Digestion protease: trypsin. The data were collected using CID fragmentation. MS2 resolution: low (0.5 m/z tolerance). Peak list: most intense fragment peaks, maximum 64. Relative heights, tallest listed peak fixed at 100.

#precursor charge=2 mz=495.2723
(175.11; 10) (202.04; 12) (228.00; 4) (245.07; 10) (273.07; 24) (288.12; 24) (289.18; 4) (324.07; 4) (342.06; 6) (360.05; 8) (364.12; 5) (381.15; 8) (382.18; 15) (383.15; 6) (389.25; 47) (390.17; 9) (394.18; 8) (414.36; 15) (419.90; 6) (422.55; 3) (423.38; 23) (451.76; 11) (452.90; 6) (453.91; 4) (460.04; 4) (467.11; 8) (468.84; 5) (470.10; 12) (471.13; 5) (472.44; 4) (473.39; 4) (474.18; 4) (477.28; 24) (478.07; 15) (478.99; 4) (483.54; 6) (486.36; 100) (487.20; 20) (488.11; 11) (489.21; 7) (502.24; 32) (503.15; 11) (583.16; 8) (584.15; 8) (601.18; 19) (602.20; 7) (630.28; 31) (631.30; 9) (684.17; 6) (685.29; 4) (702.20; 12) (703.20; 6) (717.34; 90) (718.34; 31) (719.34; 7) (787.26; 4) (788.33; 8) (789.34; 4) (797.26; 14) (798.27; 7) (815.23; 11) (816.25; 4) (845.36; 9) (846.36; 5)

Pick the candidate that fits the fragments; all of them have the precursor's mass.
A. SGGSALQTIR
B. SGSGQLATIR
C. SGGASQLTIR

C: SGGASQLTIR. Matched b and y ions by option: 15 for A, 11 for B and 17 for C.

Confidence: 0.99
Peak identities:
ion	m/z
y1	175.11
b3	202.04
a4	245.07
b4	273.07
y2	288.12
b5-H2O	342.06
b5	360.05
y3	389.25
y3 iso1	390.17
y8²⁺	423.38
y9²⁺	451.76
b6-H2O	470.10
precursor-H2O²⁺	486.36
y4	502.24
y4 iso1	503.15
b7-H2O	583.16
b7-NH3	584.15
b7	601.18
b7 iso1	602.20
y5	630.28
y5 iso1	631.30
b8-H2O	684.17
b8	702.20
b8 iso1	703.20
y6	717.34
y6 iso1	718.34
y7	788.33
y7 iso1	789.34
b9-H2O	797.26
b9	815.23
b9 iso1	816.25
y8	845.36
y8 iso1	846.36